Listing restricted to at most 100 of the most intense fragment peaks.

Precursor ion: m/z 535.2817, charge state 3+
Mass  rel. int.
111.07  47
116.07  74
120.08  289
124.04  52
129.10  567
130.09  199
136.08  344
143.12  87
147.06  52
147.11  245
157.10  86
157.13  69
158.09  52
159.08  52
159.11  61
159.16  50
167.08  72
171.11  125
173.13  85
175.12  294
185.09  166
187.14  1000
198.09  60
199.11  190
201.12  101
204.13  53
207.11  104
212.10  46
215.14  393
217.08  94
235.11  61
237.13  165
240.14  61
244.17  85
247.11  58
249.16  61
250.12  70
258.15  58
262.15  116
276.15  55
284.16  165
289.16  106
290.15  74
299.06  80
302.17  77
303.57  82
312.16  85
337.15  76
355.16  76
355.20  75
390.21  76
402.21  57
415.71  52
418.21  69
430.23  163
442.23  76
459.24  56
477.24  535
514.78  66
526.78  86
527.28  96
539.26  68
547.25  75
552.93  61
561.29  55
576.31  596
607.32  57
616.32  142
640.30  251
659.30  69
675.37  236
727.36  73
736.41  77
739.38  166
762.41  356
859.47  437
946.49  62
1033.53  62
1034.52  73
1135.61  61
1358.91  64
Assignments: 175.12 is y1 | 262.15 is y2 | 390.21 is y3 | 477.24 is y4 | 576.31 is y5 | 675.37 is y6 | 762.41 is y7 | 859.47 is y8 | 430.23 is y8++ | 946.49 is y9 | 1033.53 is y10 | 616.32 is y12++ | 215.14 is b2 | 302.17 is b3 | 158.09 is y1-NH3 | 459.24 is y4-H2O | 607.32 is y12-H2O++ | 284.16 is b3-H2O | 355.20 is b4-H2O | 727.36 is b8-H2O | 187.14 is a2 | 157.10 is int(SP-CO) | 159.08 is int(SA) | 167.08 is int(SP-H2O) | 171.11 is int(PT-CO) | 173.13 is int(LS-CO) | 185.09 is int(SP) | 199.11 is int(PT) | 201.12 is int(LS)
Interpretation: TLSAPTSSPSVVSQSR
Reliability: 99%
Other contenders: none in contention
Modifications: none
Formula: C66H114N20O26
Error: +1.2 ppm
Bonds covered: 13 of 15
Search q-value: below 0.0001
Source protein: NADH:ubiquinone oxidoreductase subunit V3 (NDUFV3, A0A3Q1N7L1)
Organism: Bos taurus
Stretches of unproven order: T1-L2, P5-T6

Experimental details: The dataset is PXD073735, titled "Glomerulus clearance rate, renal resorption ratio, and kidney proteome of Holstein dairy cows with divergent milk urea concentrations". The sample derives from Bos taurus. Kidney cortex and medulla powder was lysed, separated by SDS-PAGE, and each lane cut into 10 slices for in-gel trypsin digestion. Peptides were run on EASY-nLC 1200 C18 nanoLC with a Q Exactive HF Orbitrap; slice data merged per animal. Proteolysis: trypsin. Acquisition was done on Q Exactive HF.